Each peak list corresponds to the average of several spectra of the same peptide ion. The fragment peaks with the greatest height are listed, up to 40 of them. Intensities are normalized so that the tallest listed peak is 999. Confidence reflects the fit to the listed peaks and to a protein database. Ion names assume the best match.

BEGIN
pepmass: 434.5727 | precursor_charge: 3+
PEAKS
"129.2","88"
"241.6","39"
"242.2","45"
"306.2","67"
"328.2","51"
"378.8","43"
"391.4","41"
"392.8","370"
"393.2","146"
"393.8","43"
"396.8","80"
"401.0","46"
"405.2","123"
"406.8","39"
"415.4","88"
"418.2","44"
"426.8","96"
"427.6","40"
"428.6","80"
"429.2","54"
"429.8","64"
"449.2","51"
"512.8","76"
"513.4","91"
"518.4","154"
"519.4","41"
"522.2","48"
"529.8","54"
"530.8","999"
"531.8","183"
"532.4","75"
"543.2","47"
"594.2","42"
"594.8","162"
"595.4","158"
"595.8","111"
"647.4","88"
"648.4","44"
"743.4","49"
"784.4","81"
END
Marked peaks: [(530.8, "y8++"), (392.8, "y6++ or b6++"), (594.8, "y9++"), (518.4, "y4+ or b4+"), (405.2, "y3+"), (647.4, "y5+"), (784.4, "y6+ or b6+"), (306.2, "y2+"), (328.2, "b5++"), (242.2, "b2+"), (648.4, "y5+ 13C")]
Putative IDs: {"IKFEHELVMR": "99%"}
Mods: none; Elemental formula: C59H96N16O15S; Intensity explained: 52%; Bonds covered: 5 of 9

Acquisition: Taxon: Danio rerio. The experiment used CID for fragmentation. The fragment scans are low resolution (about ±0.5 m/z).